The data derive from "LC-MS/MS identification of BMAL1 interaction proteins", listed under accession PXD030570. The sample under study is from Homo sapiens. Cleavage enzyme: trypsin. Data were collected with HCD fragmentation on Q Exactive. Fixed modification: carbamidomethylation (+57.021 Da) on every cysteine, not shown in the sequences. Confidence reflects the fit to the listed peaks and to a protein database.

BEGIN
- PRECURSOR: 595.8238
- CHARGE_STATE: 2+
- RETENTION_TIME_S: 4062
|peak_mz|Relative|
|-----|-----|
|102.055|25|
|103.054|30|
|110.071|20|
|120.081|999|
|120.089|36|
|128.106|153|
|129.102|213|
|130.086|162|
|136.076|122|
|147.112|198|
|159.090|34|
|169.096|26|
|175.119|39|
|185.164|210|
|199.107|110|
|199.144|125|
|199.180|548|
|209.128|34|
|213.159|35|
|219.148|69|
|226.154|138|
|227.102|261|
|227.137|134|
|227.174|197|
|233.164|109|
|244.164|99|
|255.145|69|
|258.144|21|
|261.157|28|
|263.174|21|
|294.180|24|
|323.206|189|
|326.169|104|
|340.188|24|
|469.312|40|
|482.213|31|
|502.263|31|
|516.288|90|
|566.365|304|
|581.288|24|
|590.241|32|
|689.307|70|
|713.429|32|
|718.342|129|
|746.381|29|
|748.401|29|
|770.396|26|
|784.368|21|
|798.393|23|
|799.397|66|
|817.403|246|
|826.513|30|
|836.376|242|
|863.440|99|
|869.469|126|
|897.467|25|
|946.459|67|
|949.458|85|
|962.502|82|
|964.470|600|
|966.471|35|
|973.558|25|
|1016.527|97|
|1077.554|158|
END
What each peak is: 147.112: y1 +K | 294.180: y2 +F | 718.342: y6 | 817.403: y7 +V | 964.470: y8 +F | 1077.554: y9 +L | 227.174: b2 +IL | 798.393: b7 | 897.467: b8 +V | 129.102: y1-H2O | 130.086: y1-NH3 | 799.397: y7-H2O | 946.459: y8-H2O | 199.180: a2 | 869.469: a8 | 233.164: internal LF-CO | 261.157: internal LF | 120.081: immonium F
Leading candidate: ILFVSESVFK with a sodium ion in place of a proton (+21.982 Da) (unlocalised)
Match probability: 90%
Source protein: Basic helix-loop-helix ARNT-like protein 1 (BMAL1, O00327)
Protein positions: 169-178
Precursor neutral mass: 1189.633 Da